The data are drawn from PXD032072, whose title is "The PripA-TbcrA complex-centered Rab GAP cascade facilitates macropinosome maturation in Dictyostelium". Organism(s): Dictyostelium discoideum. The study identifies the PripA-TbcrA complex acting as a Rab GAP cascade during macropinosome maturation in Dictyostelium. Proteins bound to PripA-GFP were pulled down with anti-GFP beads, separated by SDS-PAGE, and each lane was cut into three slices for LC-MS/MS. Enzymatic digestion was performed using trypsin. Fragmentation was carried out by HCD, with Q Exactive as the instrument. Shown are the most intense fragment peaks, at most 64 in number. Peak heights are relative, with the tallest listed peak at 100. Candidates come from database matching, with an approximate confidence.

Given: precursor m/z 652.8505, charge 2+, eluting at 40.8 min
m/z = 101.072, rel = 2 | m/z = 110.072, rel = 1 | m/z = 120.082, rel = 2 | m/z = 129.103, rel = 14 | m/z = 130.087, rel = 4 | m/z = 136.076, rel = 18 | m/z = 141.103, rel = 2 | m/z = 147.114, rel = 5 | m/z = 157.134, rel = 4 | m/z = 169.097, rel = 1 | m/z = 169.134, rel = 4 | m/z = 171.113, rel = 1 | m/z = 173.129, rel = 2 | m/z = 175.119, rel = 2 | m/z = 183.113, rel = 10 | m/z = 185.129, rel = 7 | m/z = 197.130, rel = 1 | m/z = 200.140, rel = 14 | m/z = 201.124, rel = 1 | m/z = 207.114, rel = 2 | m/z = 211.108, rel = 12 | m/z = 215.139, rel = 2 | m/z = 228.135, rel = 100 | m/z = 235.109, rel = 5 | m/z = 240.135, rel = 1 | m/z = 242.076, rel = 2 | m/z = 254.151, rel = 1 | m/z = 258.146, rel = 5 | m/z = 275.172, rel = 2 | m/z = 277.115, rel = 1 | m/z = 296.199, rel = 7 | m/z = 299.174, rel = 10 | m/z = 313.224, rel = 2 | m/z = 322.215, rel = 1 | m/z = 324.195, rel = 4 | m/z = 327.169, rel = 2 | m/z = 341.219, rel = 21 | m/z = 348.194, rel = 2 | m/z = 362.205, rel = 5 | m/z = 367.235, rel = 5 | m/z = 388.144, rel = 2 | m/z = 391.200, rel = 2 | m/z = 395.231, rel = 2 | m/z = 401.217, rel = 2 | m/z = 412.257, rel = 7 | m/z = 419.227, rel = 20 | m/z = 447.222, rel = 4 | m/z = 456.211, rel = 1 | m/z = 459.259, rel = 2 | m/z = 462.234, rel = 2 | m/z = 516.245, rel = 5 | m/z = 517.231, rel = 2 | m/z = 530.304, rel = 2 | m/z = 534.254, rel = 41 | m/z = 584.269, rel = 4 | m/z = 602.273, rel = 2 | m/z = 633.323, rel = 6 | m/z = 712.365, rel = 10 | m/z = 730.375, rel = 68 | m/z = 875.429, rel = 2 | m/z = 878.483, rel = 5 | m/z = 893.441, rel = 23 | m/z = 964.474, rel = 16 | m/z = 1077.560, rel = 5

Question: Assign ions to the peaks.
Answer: y1 147.11, y2 275.17, y3 362.21, y4 419.23, y5 534.25, y6 633.32, y7 730.38, y8 893.44, y8^2 447.22, y9 964.47, y10 1077.56, b2 228.14, b3 341.22, b4 412.26, y1-H2O 129.10, y1-NH3 130.09, y2-NH3 258.15, y4-H2O 401.22, y5-H2O 516.25, y5-NH3 517.23, y7-H2O 712.37, y8-H2O 875.43, b2-NH3 211.11, b3-NH3 324.20, b4-NH3 395.23, a2 200.14, a3 313.22, int. IA-CO 157.13, int. PV-CO 169.13, int. IA 185.13, int. PV 197.13, int. AY-CO 207.11, int. AY 235.11, int. NIA 299.17, int. IAY 348.19, int. PVN(+0.98)GS 456.21, int. NIAY 462.23, int. PVN(+0.98)GSQ 584.27, imm Q 101.07, imm Y 136.08

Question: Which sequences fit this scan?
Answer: LNIAYPVN(+0.98)GSQK
How sure: 99%